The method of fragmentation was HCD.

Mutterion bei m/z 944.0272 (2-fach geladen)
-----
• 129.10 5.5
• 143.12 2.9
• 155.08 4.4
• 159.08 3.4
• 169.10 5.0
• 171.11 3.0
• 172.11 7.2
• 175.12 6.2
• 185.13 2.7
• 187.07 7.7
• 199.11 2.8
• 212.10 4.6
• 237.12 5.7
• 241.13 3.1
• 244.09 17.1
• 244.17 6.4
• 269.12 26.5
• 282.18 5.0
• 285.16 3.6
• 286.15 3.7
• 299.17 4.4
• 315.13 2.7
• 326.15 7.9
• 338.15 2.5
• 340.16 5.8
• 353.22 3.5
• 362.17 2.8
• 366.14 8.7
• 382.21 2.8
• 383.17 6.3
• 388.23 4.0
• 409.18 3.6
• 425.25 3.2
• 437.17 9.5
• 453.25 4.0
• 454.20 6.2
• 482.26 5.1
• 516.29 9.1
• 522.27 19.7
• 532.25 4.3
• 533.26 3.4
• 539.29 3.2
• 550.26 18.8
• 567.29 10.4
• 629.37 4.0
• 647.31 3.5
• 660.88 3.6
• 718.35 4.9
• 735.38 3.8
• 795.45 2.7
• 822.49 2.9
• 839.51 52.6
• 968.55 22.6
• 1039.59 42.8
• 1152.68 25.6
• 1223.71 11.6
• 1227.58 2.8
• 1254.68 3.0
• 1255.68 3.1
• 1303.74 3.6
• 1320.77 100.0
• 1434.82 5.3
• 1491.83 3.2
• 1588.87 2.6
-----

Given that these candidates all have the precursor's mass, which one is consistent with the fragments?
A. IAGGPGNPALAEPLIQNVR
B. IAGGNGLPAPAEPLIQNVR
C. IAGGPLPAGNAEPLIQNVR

A.

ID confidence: 99%
Peak identities: 1320.77 (y12), 839.51 (y7), 1039.59 (y9), 269.12 (PGN internal), 1152.68 (y10), 968.55 (y8), 550.26 (b7-NH3), 1223.71 (y11), 567.29 (b7), 516.29 (y4), 326.15 (GPGN internal), 175.12 (y1), 340.16 (GNPA internal), 1434.82 (y13), 482.26 (PALAE internal), 282.18 (PAL internal), 169.10 (PA internal), 718.35 (b9-NH3), 212.10 (NP internal), 155.08 (GP internal), 299.17 (b4), 388.23 (y3), 453.25 (b6), 629.37 (y5), 735.38 (b9), 1303.74 (y12-NH3), 660.88 (y12++), 353.22 (PALA internal), 647.31 (b8-NH3), 1491.83 (y14), 425.25 (a6), 539.29 (a7), 822.49 (y7-NH3), 185.13 (b2), 1588.87 (y15)